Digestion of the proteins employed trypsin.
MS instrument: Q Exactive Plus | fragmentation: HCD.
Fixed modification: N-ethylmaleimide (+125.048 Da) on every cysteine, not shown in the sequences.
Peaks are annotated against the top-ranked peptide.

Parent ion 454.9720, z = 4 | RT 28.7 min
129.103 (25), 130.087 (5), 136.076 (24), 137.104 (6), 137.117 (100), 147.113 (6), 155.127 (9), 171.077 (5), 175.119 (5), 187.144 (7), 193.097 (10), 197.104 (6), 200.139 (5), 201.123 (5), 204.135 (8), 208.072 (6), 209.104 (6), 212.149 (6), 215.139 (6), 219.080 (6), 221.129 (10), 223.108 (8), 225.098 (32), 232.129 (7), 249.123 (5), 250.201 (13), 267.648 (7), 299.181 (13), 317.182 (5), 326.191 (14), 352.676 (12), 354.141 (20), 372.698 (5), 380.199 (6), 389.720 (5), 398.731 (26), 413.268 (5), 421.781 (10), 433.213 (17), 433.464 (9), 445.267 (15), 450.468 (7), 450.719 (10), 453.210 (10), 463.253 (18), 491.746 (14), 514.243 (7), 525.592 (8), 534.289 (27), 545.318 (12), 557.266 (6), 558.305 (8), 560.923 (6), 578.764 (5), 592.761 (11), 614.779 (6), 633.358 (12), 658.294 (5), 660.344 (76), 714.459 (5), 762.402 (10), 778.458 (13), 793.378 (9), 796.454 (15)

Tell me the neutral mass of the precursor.
The value is 1815.859 Da, the product of (m/z − 1.00728) and 4.

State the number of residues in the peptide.
Number of residues: 16.

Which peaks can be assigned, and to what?
155.127 = y(1) +K[+8.0142]; 212.149 = y(2) +G; 326.191 = y(3) +N; 463.253 = y(4) +H; 232.129 = y(4)^2; 534.289 = y(5) +A; 267.648 = y(5)^2; 633.358 = y(6) +V; 317.182 = y(6)^2; 762.402 = y(7) +E; 491.746 = y(9)^2 +GY; 557.266 = y(10)^2 +M; 614.779 = y(11)^2 +D; 433.213 = y(15)^4; 225.098 = b(2) +SH; 354.141 = b(3) +E; 453.210 = b(4) +V; 352.676 = b(6)^2 +K[+8.0142]D; 592.761 = b(10)^2; 137.117 = y(1)-H2O; 372.698 = y(7)-H2O^2; 197.104 = a(2); 450.468 = parent-H2O^4; 450.719 = parent-NH3^4; 136.076 = immonium Y; 433.464 = y(15)^4 13C

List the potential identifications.
SHEVK[+8.0142]DMGYEVAHNGK[+8.0142]
Assignment confidence: confident
Close rivals: none found